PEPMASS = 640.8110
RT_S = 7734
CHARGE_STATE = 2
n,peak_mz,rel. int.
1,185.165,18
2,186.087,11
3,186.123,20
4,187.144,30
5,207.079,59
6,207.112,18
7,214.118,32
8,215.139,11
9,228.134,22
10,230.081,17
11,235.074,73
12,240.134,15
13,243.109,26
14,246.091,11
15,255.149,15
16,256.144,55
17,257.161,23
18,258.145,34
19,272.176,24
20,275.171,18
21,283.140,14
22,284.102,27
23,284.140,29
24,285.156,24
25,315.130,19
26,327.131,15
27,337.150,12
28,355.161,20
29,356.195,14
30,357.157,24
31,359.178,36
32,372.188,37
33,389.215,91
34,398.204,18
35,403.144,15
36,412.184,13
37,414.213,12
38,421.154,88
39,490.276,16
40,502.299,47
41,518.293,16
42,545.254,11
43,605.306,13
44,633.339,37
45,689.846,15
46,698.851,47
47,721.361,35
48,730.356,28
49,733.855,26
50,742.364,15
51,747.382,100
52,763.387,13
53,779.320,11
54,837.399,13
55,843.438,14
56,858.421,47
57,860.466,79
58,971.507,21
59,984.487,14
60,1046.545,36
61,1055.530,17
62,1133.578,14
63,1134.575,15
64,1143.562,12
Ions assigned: 207.079: a2, 228.134: int(LN), 235.074: b2, 243.109: int(NQ), 246.091: int(NM), 257.161: y2-H2O, 258.145: y2-NH3, 275.171: y2, 356.195: int(LNQ), 357.157: b3-CH4SO, 359.178: int(LNM), 372.188: y3-NH3, 389.215: y3, 403.144: b3-H2O, 414.213: int(WLN), 421.154: b3, 502.299: y4, 545.254: int(WLNM), 633.339: y5, 730.356: y6-NH3, 747.382: y6, 779.320: b6, 843.438: y7-NH3, 860.466: y7, 1046.545: y8, 1133.578: y9, 1134.575: y9 isotope
ID: M[+15.9949]SWLNMLNQK
Confidence in the match: 99%
Could also be: none
PTMs: oxidation on M1 | Molecular formula: C55H89N15O16S2 | Cleavages seen: 8 of 9 | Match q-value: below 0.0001

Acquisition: The sample was prepared from Chlorobaculum tepidum TLS. Enzymatic digestion was performed using trypsin. Peptide fragmentation: HCD.